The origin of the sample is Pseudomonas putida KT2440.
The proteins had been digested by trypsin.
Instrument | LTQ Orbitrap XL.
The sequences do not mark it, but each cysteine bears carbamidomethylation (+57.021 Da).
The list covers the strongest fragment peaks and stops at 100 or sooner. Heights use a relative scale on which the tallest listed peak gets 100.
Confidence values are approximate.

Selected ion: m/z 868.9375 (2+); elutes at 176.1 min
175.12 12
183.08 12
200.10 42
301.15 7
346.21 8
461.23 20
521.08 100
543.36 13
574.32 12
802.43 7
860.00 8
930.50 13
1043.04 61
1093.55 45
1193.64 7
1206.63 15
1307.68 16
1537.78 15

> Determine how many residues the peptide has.
15 residues in total.

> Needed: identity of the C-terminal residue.
Residue: lysine (K).

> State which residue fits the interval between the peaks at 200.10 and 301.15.
Difference 101.05, in line with threonine (T) (residue mass 101.05).

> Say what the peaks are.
{"y3 +AQK": 346.21, "y4 +D": 461.23, "y5 +L": 574.32, "y7 +EV": 802.43, "y8 +Q": 930.50, "y9 +Y": 1093.55, "y10 +L": 1206.63, "y11 +T": 1307.68, "y13 +TE": 1537.78, "b2 +AQ": 200.10, "b3 +T": 301.15, "b2-NH3": 183.08}

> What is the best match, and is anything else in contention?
{"AQTETLYQEVLDAQK": "99%"}

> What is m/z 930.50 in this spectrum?
The peak at m/z 930.50 is assigned to y8, which represents the last 8 residues (QEVLDAQK), charge 1+.

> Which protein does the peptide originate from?
Chromosome partitioning protein ParA (PP_0693, Q88Q05), residues 514 to 528.

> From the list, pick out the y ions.
y3, y4, y5, y7, y8, y9, y10, y11 and y13.

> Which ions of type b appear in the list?
b2 and b3.